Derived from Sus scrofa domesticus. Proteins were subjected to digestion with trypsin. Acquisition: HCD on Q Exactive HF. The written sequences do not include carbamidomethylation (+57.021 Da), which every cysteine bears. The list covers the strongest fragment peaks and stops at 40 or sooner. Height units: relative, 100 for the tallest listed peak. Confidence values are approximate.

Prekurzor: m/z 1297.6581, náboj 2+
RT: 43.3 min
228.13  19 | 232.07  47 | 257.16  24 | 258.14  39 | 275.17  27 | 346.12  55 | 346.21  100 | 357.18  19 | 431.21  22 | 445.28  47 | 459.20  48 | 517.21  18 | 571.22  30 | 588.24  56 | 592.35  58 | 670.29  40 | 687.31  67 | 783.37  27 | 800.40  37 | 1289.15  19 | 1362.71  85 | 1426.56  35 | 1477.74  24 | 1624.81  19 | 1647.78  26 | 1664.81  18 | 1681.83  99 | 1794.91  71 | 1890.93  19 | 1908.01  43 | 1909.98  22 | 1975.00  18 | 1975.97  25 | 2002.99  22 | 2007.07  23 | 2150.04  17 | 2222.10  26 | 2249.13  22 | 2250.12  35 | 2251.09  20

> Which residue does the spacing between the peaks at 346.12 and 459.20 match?
Subtraction gives 113.08, which matches the residue mass of leucine or isoleucine (L/I) (113.08).

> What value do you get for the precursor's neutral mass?
By the relation M = (m/z − 1.00728) × 2, M is 2593.302 Da.

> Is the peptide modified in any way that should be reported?
Negative.

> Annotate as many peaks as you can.
275.17 -> y2+ +QK, 346.21 -> y3+ +A, 445.28 -> y4+ +V, 592.35 -> y5+ +F, 1362.71 -> y12+, 1477.74 -> y13+ +D, 1624.81 -> y14+ +F, 1681.83 -> y15+ +G, 1794.91 -> y16+ +L, 1908.01 -> y17+ +I, 2007.07 -> y18+ +V, 232.07 -> b2+ +AC, 346.12 -> b3+ +N, 459.20 -> b4+ +L, 588.24 -> b5+ +E, 687.31 -> b6+ +V, 800.40 -> b7+ +I, 1647.78 -> b15+, 2002.99 -> b18+ +QNI, 2150.04 -> b19+ +F, 257.16 -> y2-H2O+, 258.14 -> y2-NH3+, 1664.81 -> y15-NH3+, 571.22 -> b5-NH3+, 670.29 -> b6-NH3+, 783.37 -> b7-NH3+, 431.21 -> a4+, 1289.15 -> parent-NH3++, 228.13 -> NL internal, 357.18 -> NLE internal, 517.21 -> CNLE internal

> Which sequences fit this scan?
ACNLEVILGFDGSRDQNIFVAQK
Confidence: confident, 99%

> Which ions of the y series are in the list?
y2, y3, y4, y5, y12, y13, y14, y15, y16, y17 and y18.

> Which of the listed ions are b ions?
b2, b3, b4, b5, b6, b7, b15, b18 and b19.

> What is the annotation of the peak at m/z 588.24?
At m/z 588.24 the ion is b5+, which denotes the first 5 residues (ACNLE), charge 1+.

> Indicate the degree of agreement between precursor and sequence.
Referenced to the computed m/z of 1297.6552, the error is +2.2 ppm.